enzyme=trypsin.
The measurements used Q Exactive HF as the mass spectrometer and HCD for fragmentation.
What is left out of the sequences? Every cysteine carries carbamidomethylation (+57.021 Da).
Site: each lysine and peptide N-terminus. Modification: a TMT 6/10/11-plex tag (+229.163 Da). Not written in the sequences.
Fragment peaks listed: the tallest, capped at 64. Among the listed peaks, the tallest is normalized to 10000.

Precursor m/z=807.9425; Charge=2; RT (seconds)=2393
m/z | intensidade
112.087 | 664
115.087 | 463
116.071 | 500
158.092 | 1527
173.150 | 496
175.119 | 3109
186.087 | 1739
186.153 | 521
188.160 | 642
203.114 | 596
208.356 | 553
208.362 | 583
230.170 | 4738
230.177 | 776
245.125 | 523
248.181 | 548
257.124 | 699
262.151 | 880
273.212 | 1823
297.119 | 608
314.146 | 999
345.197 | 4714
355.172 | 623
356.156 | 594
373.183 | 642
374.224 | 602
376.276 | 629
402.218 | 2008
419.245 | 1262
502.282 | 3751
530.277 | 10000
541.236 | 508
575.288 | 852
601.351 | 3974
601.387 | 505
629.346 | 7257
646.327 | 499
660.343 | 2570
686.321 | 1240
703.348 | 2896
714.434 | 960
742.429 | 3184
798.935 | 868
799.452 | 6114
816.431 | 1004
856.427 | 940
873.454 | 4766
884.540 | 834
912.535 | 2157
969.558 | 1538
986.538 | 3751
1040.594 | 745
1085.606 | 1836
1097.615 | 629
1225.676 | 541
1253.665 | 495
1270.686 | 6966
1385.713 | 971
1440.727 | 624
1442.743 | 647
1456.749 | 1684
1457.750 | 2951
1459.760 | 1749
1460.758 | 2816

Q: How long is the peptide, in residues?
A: Residue count: 14.

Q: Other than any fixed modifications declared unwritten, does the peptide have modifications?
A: Yes - deamidation on N1.

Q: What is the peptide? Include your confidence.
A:
#1 N(+0.98)GQVIGIGAGQQSR	0.99

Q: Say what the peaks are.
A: [(530.277, "b3"), (629.346, "b4"), (1270.686, "y13"), (799.452, "b6"), (873.454, "y9"), (230.170, "intact tag"), (345.197, "b1"), (601.351, "a4"), (502.282, "a3"), (986.538, "y10"), (742.429, "b5"), (175.119, "y1"), (703.348, "y7"), (912.535, "b7"), (402.218, "b2"), (1085.606, "y11"), (186.087, "int GQ"), (969.558, "b8"), (158.092, "y1-NH3"), (686.321, "y7-NH3"), (816.431, "y8"), (314.146, "int GQQ"), (714.434, "a5"), (856.427, "y9-NH3"), (262.151, "y2"), (798.935, "p-H2O^2"), (575.288, "y5"), (884.540, "a7"), (1040.594, "b9"), (257.124, "int QQ"), (112.087, "immonium R-NH3"), (373.183, "y3-NH3"), (1097.615, "b10"), (374.224, "a2"), (1225.676, "b11"), (245.125, "y2-NH3"), (646.327, "y6"), (1253.665, "y13-NH3")]